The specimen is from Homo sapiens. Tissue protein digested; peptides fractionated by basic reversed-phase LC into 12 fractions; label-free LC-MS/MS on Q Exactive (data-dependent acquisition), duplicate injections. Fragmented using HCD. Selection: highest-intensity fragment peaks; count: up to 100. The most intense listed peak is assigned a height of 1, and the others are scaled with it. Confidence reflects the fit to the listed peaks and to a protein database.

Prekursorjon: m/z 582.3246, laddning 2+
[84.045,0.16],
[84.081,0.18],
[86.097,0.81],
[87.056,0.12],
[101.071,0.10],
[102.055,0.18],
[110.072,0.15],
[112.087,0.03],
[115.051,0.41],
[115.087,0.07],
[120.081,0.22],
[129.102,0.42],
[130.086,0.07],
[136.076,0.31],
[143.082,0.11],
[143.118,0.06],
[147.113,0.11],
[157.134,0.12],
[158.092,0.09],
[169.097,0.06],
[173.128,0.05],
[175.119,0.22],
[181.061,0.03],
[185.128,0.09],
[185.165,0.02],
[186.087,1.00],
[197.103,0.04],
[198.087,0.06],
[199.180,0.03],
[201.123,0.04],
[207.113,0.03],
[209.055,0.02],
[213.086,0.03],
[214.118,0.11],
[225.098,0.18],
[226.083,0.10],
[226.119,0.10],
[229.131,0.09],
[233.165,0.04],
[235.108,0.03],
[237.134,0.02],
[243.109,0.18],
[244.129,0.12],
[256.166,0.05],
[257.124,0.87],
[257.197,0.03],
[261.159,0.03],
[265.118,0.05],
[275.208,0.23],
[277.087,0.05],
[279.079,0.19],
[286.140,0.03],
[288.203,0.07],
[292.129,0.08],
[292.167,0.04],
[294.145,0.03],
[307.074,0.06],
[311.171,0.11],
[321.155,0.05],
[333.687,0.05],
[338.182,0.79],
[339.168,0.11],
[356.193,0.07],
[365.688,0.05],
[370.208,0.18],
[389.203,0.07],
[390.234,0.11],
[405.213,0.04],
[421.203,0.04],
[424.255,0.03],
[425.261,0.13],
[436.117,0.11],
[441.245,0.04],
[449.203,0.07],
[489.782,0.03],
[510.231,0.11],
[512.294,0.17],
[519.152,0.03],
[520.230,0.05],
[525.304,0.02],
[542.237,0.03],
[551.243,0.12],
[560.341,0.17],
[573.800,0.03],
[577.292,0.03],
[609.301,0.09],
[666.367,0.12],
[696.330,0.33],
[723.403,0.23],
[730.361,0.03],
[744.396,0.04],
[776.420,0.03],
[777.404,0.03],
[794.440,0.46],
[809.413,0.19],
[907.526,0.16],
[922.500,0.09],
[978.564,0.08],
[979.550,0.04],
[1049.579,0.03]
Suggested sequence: [Carbamyl]-AAAIAYGLDKK, 99%
Chemical formula: C52H86N14O16; Calculated mass: 1162.6346 Da; Mass error: +0.0 ppm; Intensity explained: 54%; Bonds covered: 9 of 10; Precursor neutral mass: 1162.635 Da; Order not shown by the fragments: G7-L8
What each peak is:
84.081,K-NH3 immonium
86.097,L/I immonium
87.056,a1
115.051,b1
115.087,internal-AA-CO
129.102,y1-H2O
130.086,y1-NH3
136.076,Y immonium
143.082,internal-AA
147.113,y1
157.134,internal-AI-CO
158.092,a2
185.128,internal-AI
186.087,b2
207.113,internal-AY-CO
229.131,a3
235.108,internal-AY
244.129,internal-DK
256.166,internal-AAI
257.124,b3
257.197,y2-H2O
275.208,y2
286.140,internal-GLD
292.129,internal-AYG
370.208,b4
390.234,y3
405.213,internal-IAYG
441.245,b5
449.203,internal-YGLD
489.782,y9^2
525.304,y10^2
560.341,y5
723.403,y6
794.440,y7
907.526,y8
978.564,y9